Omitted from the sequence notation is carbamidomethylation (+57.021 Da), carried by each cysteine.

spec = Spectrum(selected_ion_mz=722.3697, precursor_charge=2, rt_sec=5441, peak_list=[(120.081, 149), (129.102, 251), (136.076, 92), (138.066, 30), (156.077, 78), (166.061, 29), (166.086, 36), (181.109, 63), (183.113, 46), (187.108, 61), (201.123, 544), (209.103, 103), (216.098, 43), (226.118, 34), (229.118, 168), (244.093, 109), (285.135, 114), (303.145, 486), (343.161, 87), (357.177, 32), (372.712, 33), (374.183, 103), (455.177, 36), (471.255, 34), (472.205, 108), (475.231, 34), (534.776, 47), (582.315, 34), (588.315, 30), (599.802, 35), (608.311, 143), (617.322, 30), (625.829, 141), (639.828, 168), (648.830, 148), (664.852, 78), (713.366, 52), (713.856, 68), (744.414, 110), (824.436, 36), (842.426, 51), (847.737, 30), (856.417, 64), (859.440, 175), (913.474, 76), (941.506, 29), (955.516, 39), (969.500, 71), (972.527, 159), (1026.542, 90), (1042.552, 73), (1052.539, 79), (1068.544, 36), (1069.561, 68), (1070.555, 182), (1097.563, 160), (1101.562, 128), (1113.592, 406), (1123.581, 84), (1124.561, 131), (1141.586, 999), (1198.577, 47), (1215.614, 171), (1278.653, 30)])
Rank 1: DLNEIDRLTAHF (0.90)
Modifications: none | Molecular formula: C63H98N18O21 | Theoretical neutral mass: 1442.7154 Da | Mass error: +6.5 ppm | Cleavages seen: 11 of 11 | Species: Trichoplusia ni | Observed mass: 1442.725 Da
What each peak is:
1141.59  b10
201.12  a2
303.15  y2
1113.59  a10
1070.56  b9
859.44  y7
1215.61  y10
639.83  b11++
229.12  b2
972.53  y8
120.08  imm(F)
608.31  y10++
1124.56  b10-NH3
1101.56  y9
285.14  y2-H2O
744.41  y6
244.09  int NE
472.21  b4
209.10  int AH
374.18  y3
343.16  b3
1123.58  b10-H2O
1052.54  b9-H2O
664.85  y11++
1042.55  a9
969.50  b8
713.86  parent-NH3++
856.42  b7
181.11  int AH-CO
713.37  parent-H2O++
1198.58  y10-NH3
216.10  int NE-CO
166.09  y1
455.18  b4-NH3
599.80  y10-NH3++
475.23  y4
372.71  y6++
357.18  int LNE
588.32  y5
1278.65  b11
941.51  a8

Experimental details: The sample derives from Trichoplusia ni. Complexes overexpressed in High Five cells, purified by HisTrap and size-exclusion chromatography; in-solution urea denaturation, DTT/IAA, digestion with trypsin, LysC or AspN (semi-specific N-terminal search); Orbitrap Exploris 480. Recorded for this sample: strain: High Five cells; material: purified recombinant human UBR4/KCMF1/CALM1 complex with copurified insect proteins; extract: HisTrap affinity and size-exclusion purification. Digestion: Asp-N. Fragmentation was carried out by HCD, with Orbitrap Exploris 480 as the instrument.